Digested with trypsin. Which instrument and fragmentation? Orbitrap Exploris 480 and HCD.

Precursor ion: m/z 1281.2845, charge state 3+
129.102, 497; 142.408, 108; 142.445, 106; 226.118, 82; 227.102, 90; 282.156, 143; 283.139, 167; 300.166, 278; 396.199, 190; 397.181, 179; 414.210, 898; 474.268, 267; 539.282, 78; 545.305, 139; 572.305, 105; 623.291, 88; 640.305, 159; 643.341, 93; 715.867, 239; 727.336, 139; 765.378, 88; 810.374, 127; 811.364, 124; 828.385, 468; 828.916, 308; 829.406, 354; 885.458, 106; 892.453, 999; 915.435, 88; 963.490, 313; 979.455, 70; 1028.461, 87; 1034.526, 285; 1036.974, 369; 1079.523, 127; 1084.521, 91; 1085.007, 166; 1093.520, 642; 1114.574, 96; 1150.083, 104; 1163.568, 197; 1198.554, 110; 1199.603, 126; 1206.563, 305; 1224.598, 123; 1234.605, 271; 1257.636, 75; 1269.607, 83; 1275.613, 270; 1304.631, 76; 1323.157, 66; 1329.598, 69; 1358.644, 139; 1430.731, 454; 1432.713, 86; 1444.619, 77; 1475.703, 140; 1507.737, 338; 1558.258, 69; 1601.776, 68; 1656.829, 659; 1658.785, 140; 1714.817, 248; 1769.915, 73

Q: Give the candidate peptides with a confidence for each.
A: GNKNPESTPSWMDVAKSQDIPEPVAEAAPSYAPTTR [0.99]

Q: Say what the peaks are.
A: 892.45 (y8) | 414.21 (b4) | 1656.83 (y16) | 1093.52 (b20^2) | 828.39 (b8) | 1430.73 (y14) | 1036.97 (b19^2) | 1507.74 (y28^2) | 963.49 (y9) | 828.92 (y16^2) | 1206.56 (b22^2) | 1034.53 (y10) | 300.17 (b3) | 1234.61 (y12) | 1275.61 (p-NH3^3) | 474.27 (y4) | 1714.82 (y32^2) | 715.87 (y14^2) | 1163.57 (y11) | 396.20 (b4-H2O) | 397.18 (b4-NH3) | 283.14 (b3-NH3) | 1085.01 (b20-NH3^2) | 640.31 (b6) | 282.16 (b3-H2O) | 1475.70 (b28^2) | 545.31 (y5) | 727.34 (b7) | 810.37 (b8-H2O) | 1199.60 (y23^2) | 811.36 (b8-NH3) | 1198.55 (b11) | 885.46 (y17^2) | 1150.08 (y22^2) | 1114.57 (y21^2) | 1084.52 (b20-H2O^2) | 227.10 (int(PE)) | 915.44 (b17^2) | 1028.46 (b19-NH3^2) | 539.28 (int(PVAEAA)) | 1444.62 (b13) | 1304.63 (b24^2) | 1769.92 (y17) | 979.46 (b18^2) | 1329.60 (b12) | 1558.26 (y29^2) | 1601.78 (y30^2)